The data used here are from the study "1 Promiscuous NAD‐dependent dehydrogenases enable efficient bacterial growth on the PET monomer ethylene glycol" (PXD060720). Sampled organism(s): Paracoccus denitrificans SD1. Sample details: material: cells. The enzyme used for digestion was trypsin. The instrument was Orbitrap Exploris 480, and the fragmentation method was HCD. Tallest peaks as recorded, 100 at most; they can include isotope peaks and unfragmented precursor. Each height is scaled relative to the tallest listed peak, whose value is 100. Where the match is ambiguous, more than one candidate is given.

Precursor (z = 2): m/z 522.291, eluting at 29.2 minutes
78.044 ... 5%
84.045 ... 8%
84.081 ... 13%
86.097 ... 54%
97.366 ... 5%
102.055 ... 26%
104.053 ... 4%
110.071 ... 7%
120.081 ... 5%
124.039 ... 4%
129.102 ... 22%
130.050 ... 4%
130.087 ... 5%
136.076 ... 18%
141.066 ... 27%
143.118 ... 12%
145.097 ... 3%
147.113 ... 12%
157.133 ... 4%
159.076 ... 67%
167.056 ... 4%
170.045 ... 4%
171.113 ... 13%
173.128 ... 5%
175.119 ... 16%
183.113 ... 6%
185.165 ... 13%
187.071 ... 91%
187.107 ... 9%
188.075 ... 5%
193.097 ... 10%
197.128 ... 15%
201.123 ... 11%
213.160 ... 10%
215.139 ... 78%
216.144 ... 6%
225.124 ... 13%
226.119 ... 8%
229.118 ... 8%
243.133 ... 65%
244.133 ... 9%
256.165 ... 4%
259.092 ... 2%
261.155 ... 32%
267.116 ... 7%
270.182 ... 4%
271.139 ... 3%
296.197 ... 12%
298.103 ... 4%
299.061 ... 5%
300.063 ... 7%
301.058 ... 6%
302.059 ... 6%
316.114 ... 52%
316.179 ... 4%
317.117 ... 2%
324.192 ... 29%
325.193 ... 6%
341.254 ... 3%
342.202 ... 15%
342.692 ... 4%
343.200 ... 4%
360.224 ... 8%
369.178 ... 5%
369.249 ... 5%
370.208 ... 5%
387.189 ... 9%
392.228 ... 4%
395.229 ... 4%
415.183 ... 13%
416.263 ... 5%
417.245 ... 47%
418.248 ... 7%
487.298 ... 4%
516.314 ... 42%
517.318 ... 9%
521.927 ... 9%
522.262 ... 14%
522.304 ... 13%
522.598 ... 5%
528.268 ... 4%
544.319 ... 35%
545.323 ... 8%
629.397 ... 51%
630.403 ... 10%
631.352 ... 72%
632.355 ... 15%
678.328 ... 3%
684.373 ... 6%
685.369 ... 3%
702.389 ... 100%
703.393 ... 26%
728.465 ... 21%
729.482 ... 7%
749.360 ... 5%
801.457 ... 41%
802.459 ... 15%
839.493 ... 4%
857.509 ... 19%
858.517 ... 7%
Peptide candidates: {"GEEVIVGVNK": 0.99}
Modified residues: none | Cleavages seen: 8 of 9 | Protein match: Methylmalonyl-CoA mutase (Pden_3681, A1B8A4) | Protein positions: 452-461 | Species: Paracoccus denitrificans | Residues whose order the peaks leave open: G1-E2
Ions assigned: imm(E-18) (84.045), imm(K-17) (84.081), imm(L/I) (86.097), imm(E) (102.055), y1-18 (129.102), y1-17 (130.087), y1 (147.113), a2 (159.076), b2 (187.071), b2 13C (188.075), int VGV (256.165), y2 (261.155), int IVG (270.182), int GVN (271.139), b3-18 (298.103), b3 (316.114), b3 13C (317.117), int EVI-18 (324.192), int EVI-18 13C (325.193), int EVI (342.202), y3-17 (343.200), y3 (360.224), int VIVG (369.249), int VGVN (370.208), a4 (387.189), b4 (415.183), y4 (417.245), y4 13C (418.248), y5 (516.314), y5 13C (517.318), b5 (528.268), y6 (629.397), y6 13C (630.403), y7 (728.465), y8-18 (839.493), y8 (857.509), y8 13C (858.517)